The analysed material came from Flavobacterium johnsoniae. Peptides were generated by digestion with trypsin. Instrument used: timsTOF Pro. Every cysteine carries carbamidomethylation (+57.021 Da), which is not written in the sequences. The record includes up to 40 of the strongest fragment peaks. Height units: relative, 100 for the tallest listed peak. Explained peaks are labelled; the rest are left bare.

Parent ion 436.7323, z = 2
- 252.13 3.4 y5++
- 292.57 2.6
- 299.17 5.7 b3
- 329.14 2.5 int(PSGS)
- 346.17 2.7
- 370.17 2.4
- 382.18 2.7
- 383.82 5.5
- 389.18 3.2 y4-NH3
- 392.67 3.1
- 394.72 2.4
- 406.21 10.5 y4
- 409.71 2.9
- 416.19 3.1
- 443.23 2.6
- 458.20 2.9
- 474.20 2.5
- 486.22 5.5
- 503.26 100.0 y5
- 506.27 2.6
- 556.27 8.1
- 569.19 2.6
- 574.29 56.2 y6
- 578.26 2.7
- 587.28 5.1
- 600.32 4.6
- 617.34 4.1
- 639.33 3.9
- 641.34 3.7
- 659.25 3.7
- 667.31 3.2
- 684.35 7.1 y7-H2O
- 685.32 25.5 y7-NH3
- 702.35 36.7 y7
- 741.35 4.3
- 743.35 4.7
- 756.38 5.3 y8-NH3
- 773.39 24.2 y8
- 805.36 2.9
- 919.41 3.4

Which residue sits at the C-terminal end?
Arginine [R].

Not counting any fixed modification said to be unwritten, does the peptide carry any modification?
None.

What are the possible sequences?
VAQAPSGSR - 0.99